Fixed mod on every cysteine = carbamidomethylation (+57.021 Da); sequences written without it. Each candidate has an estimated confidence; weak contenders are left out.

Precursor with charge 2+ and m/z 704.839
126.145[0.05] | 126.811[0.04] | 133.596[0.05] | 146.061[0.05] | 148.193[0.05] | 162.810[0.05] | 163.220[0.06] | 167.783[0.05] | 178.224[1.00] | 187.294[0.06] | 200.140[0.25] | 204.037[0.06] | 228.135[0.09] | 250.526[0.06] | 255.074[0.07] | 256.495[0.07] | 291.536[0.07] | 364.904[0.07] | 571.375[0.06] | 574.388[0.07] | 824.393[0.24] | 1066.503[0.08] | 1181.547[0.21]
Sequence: NIDEIYETQQR
Posterior probability: 90%
Modifications: none; Calculated monoisotopic mass: 1407.6630 Da; Bond coverage: 3 of 10; From protein: Uncharacterized protein (PBANKA_0920400, A0A509AM21); Protein's organism: Plasmodium berghei; Residues the ladder does not order: N1-I2, E4-I5, Y6-R11
Ions assigned:
126.145[0.05] [?] | 126.811[0.04] [?] | 133.596[0.05] [?] | 146.061[0.05] [?] | 148.193[0.05] [?] | 162.810[0.05] [?] | 163.220[0.06] [?] | 167.783[0.05] [?] | 178.224[1.00] [?] | 187.294[0.06] [?] | 200.140[0.25] [a2] | 204.037[0.06] [?] | 228.135[0.09] [b2] | 250.526[0.06] [?] | 255.074[0.07] [?] | 256.495[0.07] [?] | 291.536[0.07] [?] | 364.904[0.07] [?] | 571.375[0.06] [?] | 574.388[0.07] [?] | 824.393[0.24] [y6] | 1066.503[0.08] [y8] | 1181.547[0.21] [y9]

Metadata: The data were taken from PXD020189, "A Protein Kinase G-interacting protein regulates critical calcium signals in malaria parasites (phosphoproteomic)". Organism(s): Plasmodium berghei ANKA. Cleaved with trypsin. Acquired on Orbitrap Fusion Lumos.